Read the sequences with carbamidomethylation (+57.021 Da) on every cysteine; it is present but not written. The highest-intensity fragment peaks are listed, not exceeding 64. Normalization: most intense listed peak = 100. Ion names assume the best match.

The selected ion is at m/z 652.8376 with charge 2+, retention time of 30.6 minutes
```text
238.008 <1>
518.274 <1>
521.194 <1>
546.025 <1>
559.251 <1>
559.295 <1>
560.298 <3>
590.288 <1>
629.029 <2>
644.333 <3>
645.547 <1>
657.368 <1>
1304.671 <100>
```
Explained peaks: 559.295: y4, 518.274: b4, 644.333: p-NH3++, 1304.671: p
Peptide call: VRFDLDQQQR (prob. 60%)

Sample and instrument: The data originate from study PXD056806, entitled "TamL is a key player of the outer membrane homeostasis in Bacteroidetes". The sample originates from Flavobacterium johnsoniae. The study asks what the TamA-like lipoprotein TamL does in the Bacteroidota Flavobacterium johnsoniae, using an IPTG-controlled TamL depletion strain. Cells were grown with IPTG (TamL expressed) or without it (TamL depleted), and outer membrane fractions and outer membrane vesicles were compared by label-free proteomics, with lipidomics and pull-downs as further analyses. Recorded for this sample: medium: CYE medium. Enzymatic digestion was performed using trypsin. The instrument was timsTOF Pro.